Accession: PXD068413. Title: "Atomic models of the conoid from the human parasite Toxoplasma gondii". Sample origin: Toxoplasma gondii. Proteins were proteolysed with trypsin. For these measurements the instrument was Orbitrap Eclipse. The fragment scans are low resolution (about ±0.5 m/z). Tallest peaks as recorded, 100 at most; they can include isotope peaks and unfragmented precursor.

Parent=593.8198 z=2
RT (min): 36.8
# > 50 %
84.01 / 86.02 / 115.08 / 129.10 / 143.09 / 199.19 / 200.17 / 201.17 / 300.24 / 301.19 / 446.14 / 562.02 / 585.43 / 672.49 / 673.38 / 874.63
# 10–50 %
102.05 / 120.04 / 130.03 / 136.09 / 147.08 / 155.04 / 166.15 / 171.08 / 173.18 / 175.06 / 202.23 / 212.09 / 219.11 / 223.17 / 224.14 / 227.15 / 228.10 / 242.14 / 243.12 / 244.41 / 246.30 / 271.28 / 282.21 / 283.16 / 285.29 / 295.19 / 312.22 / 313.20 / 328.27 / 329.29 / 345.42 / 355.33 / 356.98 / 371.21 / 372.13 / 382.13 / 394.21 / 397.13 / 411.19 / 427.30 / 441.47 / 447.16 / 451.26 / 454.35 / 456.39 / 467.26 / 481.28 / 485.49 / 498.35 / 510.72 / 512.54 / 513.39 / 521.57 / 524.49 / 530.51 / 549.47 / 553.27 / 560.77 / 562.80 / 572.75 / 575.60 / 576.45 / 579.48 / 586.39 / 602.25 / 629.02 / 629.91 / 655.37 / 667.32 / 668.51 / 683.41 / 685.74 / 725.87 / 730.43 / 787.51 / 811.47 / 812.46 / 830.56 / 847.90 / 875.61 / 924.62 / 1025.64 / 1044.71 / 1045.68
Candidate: AAGLSDPETVVK
Est. probability: 0.99
Competing matches: none
PTMs: none
Calculated monoisotopic mass: 1185.6241 Da
Mass error: +0.8 ppm
Share of listed intensity explained: 29%
Backbone bonds with an ion: 9 of 11
From protein: DEAD/DEAH box helicase family protein (TGME49_279330, A0A125YT38)
Observed mass: 1185.625 Da
Residues whose order the peaks leave open: P7-E8
What each peak is: 86.02 is L/I immonium, 115.08 is a(2), 129.10 is y(1)-H2O, 143.09 is b(2), 147.08 is y(1), 200.17 is b(3), 246.30 is y(2), 295.19 is b(4)-H2O, 345.42 is y(3), 382.13 is b(5)-H2O, 446.14 is y(4), 447.16 is y(4) 13C, 672.49 is y(6), 673.38 is y(6) 13C, 787.51 is y(7), 874.63 is y(8), 875.61 is y(8) 13C, 1044.71 is y(10)